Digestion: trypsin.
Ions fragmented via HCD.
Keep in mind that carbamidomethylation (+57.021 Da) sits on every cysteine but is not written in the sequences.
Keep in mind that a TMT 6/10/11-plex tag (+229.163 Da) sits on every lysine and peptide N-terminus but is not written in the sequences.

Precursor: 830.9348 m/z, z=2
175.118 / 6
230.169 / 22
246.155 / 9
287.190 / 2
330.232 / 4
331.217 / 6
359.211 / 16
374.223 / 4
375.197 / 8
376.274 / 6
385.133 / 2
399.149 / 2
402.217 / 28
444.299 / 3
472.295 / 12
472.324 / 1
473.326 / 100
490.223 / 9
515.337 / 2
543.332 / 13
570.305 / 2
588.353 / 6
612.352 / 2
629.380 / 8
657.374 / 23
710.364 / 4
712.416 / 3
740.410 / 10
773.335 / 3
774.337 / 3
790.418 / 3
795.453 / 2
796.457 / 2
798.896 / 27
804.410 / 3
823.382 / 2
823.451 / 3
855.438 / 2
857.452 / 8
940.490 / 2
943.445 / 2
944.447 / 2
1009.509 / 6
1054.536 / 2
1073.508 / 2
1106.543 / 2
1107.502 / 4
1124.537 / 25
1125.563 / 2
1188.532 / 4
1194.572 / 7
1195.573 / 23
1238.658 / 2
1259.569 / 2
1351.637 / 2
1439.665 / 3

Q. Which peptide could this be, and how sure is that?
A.
* ELANM[+15.9949]PGDDPK - 99%

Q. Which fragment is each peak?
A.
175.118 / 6 [none]
230.169 / 22 [whole tag]
246.155 / 9 [none]
287.190 / 2 [none]
330.232 / 4 [none]
331.217 / 6 [a1]
359.211 / 16 [b1]
374.223 / 4 [none]
375.197 / 8 [none]
376.274 / 6 [y1]
385.133 / 2 [PGDD internal]
399.149 / 2 [none]
402.217 / 28 [none]
444.299 / 3 [a2]
472.295 / 12 [b2]
472.324 / 1 [none]
473.326 / 100 [y2]
490.223 / 9 [none]
515.337 / 2 [a3]
543.332 / 13 [b3]
570.305 / 2 [none]
588.353 / 6 [y3]
612.352 / 2 [none]
629.380 / 8 [a4]
657.374 / 23 [b4]
710.364 / 4 [none]
712.416 / 3 [none]
740.410 / 10 [b5-CH4SO]
773.335 / 3 [none]
774.337 / 3 [none]
790.418 / 3 [none]
795.453 / 2 [none]
796.457 / 2 [none]
798.896 / 27 [none]
804.410 / 3 [b5]
823.382 / 2 [none]
823.451 / 3 [none]
855.438 / 2 [none]
857.452 / 8 [y6]
940.490 / 2 [y7-CH4SO]
943.445 / 2 [none]
944.447 / 2 [none]
1009.509 / 6 [b8-CH4SO]
1054.536 / 2 [y8-CH4SO]
1073.508 / 2 [b8]
1106.543 / 2 [none]
1107.502 / 4 [none]
1124.537 / 25 [b9-CH4SO]
1125.563 / 2 [y9-CH4SO]
1188.532 / 4 [b9]
1194.572 / 7 [none]
1195.573 / 23 [none]
1238.658 / 2 [y10-CH4SO]
1259.569 / 2 [none]
1351.637 / 2 [none]
1439.665 / 3 [none]
Likely interfering peptide: GDPAM[+15.9949]GLPADDEAR (2+, m/z 830.40): y1 175.12, y2 246.16, y3 375.20, b2 402.22, y4 490.22, b4 570.31, y7 773.34, y9 943.45